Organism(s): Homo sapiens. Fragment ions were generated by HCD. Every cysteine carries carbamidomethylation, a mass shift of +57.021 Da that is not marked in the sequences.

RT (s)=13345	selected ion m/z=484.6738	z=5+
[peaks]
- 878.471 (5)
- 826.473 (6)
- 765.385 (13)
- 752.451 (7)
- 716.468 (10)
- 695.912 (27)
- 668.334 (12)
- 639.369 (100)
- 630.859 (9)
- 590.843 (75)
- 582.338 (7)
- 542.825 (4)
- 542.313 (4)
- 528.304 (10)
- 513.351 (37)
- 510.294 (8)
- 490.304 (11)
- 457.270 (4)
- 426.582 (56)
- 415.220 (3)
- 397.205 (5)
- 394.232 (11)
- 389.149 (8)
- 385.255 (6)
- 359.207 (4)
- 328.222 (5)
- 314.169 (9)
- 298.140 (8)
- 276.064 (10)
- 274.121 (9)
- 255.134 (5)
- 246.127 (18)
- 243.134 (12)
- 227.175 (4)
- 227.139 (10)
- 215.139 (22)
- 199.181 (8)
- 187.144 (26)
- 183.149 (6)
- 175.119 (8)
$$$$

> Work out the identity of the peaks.
y1 175.119 | y3 385.255 | y4 513.351 | y7 826.473 | y9(2+) 542.313 | y10(2+) 590.843 | y10(3+) 394.232 | y11(2+) 639.369 | y11(3+) 426.582 | y12(2+) 695.912 | y13(2+) 752.451 | b2 215.139 | b3 328.222 | b4 457.270 | b5 528.304 | y11-NH3(2+) 630.859 | b5-H2O 510.294 | a2 187.144 | internal LL-CO 199.181 | internal LL 227.175 | internal LE 243.134 | internal CI-CO 246.127 | internal CI 274.121 | internal DC 276.064 | internal LEA 314.169 | internal LDC 389.149 | internal PTRPTD 668.334

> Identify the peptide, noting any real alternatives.
TLLEALDCILPPTRPTDKPLR [firm, 99%]

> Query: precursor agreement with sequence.
A theoretical m/z of 484.6734 puts the error at +0.9 ppm.

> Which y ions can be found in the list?
y1, y3, y4, y7, y9, y10, y11, y12 and y13.

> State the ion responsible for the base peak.
m/z 639.369 = y11(2+); the last 11 residues (PPTRPTDKPLR), charge 2+.

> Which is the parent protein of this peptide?
Elongation factor 1-alpha 1 (EEF1A1, P68104), residues 227 to 247; number of other genes with the same peptide: 1.